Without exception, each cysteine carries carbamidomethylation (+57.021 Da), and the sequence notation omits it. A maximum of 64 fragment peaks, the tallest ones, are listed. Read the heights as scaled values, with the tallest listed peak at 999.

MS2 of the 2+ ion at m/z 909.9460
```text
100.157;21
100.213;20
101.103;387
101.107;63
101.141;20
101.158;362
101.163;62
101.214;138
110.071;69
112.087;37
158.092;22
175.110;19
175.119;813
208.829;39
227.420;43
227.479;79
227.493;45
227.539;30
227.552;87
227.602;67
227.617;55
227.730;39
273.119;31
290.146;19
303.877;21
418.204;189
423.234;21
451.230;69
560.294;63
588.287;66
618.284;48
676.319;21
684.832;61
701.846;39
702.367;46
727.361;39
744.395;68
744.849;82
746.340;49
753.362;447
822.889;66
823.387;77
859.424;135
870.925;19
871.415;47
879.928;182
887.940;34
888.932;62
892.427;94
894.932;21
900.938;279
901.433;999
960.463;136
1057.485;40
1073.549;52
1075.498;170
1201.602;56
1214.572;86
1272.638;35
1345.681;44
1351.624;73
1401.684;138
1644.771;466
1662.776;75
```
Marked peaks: [(175.119, "y1 +R"), (290.146, "y2 +D"), (418.204, "y3 +Q"), (618.284, "y5 +AE"), (746.340, "y6 +Q"), (859.424, "y7 +I"), (1075.498, "y9 +SE"), (684.832, "y11^2+ +HR"), (753.362, "y12^2+ +H"), (451.230, "b4"), (588.287, "b5 +H"), (744.395, "b6 +R"), (960.463, "b8 +SE"), (1073.549, "b9 +I"), (1201.602, "b10 +Q"), (1272.638, "b11 +A"), (1401.684, "b12 +E"), (1644.771, "b14 +QD"), (822.889, "b14^2+"), (158.092, "y1-NH3"), (273.119, "y2-NH3"), (1057.485, "y9-H2O"), (1214.572, "y10-NH3"), (1351.624, "y11-NH3"), (676.319, "y11-NH3^2+"), (744.849, "y12-NH3^2+"), (727.361, "b6-NH3"), (423.234, "a4"), (560.294, "a5"), (900.938, "parent-H2O^2+"), (901.433, "parent-NH3^2+"), (110.071, "immonium H"), (112.087, "immonium R-NH3"), (823.387, "b14^2+ iso1")]
Best candidate: ALEHHRSEIQAEQDR (near certain, 99%)
Molecular formula: C74H119N27O27
Precursor mass error: +0.3 ppm
Intensity explained: 69%
Cleavages seen: 11 of 14
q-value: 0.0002
Protein match: MICOS complex subunit MIC60 (IMMT, Q16891)
Residues: 452-466
Precursor neutral mass: 1817.877 Da
Residues whose order the peaks leave open: A1-E3, S7-E8

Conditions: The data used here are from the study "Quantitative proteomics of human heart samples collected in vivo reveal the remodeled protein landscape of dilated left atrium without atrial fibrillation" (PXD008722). The specimen is from Homo sapiens. Digest: trypsin. Instrument: Q Exactive (fragmentation by HCD).